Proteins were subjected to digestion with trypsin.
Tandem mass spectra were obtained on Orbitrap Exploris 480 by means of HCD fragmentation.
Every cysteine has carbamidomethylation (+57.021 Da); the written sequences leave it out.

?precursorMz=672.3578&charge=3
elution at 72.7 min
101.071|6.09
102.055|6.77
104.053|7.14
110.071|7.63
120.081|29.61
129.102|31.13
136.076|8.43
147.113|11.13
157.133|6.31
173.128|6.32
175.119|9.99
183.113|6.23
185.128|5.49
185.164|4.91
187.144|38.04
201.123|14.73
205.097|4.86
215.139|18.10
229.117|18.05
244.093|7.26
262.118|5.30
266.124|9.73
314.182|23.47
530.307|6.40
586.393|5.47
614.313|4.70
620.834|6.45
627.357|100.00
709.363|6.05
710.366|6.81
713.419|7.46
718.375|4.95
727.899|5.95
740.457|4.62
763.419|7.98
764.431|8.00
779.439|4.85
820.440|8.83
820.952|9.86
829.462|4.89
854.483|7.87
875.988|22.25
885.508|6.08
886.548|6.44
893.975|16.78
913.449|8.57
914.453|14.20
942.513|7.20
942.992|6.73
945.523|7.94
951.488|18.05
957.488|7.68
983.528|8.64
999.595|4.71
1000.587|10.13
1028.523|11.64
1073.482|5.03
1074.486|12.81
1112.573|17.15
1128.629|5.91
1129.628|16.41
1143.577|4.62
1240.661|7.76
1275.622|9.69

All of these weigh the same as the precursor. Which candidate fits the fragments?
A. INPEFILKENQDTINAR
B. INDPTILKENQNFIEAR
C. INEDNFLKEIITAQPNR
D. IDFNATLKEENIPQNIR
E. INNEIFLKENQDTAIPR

Pick D, IDFNATLKEENIPQNIR.

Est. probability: 99%
Fragment matches: 627.36 -> y(5) | 187.14 -> int. TL-CO | 120.08 -> immonium F | 314.18 -> y(5)++ | 215.14 -> int. TL | 229.12 -> b(2) | 951.49 -> y(16)++ | 1112.57 -> y(9) | 893.98 -> y(15)++ | 201.12 -> a(2) | 175.12 -> y(1) | 1275.62 -> b(11) | 820.44 -> y(14)++ | 983.53 -> y(8) | 763.42 -> y(13)++ | 854.48 -> y(7) | 1240.66 -> y(10) | 244.09 -> int. EN | 102.06 -> immonium E | 620.83 -> y(10)++ | 530.31 -> y(4) | 101.07 -> immonium Q | 727.90 -> y(12)++ | 262.12 -> int. FN | 1143.58 -> b(10)-H2O